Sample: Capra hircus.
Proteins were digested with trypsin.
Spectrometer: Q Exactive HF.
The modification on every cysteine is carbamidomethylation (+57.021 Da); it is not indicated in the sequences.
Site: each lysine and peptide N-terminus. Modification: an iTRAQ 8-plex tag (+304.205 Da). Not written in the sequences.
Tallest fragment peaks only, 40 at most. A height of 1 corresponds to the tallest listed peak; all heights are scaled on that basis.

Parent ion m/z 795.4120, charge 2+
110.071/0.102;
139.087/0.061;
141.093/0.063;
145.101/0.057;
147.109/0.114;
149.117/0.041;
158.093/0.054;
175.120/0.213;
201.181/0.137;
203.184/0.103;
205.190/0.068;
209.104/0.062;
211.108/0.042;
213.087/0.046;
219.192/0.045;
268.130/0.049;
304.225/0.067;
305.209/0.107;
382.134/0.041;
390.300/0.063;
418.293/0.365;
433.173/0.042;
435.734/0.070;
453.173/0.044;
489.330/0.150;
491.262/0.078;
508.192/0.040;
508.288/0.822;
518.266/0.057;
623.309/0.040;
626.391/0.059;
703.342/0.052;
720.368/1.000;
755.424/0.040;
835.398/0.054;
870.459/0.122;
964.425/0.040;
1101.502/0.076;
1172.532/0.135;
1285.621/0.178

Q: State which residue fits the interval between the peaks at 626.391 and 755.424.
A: Taking the difference yields 129.033, in agreement with glutamate (E), residue mass 129.043.

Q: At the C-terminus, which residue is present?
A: R, arginine.

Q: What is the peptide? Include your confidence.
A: LAHEDPDYGLR
Certainty: confident, 99%

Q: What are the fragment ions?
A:
Imm-H 110.07
y1-NH3 158.09
y1 175.12
int(AH) 209.10
int(DP) 213.09
intact tag 305.21
int(HED) 382.13
a1 390.30
b1 418.29
int(PDYG) 433.17
b5(2+) 435.73
int(AHED) 453.17
b2 489.33
y4-NH3 491.26
y4 508.29
y5 623.31
b3 626.39
y6-NH3 703.34
y6 720.37
b4 755.42
y7 835.40
b5 870.46
y8 964.43
y9 1101.50
y10 1172.53

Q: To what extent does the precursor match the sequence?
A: Error -3.6 ppm vs. calculated m/z 795.4149.

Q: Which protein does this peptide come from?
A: Catalase (CAT, P00432, Bos taurus), residues 253 to 263 (other genes whose proteins hold it: 5).